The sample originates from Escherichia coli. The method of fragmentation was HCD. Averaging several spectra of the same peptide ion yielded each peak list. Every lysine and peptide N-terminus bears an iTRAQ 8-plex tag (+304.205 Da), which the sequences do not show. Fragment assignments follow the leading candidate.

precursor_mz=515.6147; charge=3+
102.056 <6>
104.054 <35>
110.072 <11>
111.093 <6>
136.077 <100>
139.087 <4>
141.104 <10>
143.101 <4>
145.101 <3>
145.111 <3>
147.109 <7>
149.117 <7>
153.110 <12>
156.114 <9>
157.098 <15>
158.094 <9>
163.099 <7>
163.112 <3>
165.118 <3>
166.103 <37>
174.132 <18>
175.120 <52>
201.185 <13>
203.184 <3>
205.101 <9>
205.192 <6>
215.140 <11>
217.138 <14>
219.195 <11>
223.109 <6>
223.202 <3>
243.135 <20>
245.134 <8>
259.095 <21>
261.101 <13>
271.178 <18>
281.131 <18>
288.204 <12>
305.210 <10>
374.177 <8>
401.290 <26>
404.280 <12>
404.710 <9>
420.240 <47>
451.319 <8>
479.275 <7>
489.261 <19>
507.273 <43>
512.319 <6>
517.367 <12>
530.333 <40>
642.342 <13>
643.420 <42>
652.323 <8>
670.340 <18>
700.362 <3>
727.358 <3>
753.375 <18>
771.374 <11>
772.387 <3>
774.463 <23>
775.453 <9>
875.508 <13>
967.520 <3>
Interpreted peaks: imm. Y = 136.077 | y1+ = 175.120 | b1+ = 420.240 | b2+ = 507.273 | y5+ = 643.420 | y4+ = 530.333 | imm. M = 104.054 | y3+ = 401.290 | y6+ = 774.463 | int(LE) = 243.135 | b2-H2O+ = 489.261 | b3+ = 670.340 | b4-H2O+ = 753.375 | y2-NH3+ = 271.178 | int(ML-CO) = 217.138 | a3+ = 642.342 | y7+ = 875.508 | y2+ = 288.204 | int(LE-CO) = 215.140 | intact tag = 305.210 | y1-NH3+ = 158.094 | int(ML) = 245.134 | b3-H2O+ = 652.323 | int(MLE) = 374.177 | a2+ = 479.275 | imm. E = 102.056 | y4-H2O+ = 512.319
Rank 1: DSYTMLEILR
Confidence: very strong
Elemental formula: C61[13C]7H113N16[15N]O21S
Source protein: tRNA-cytidine(32) 2-sulfurtransferase (ttcA, P76055)
Order not fixed by the main ion series: none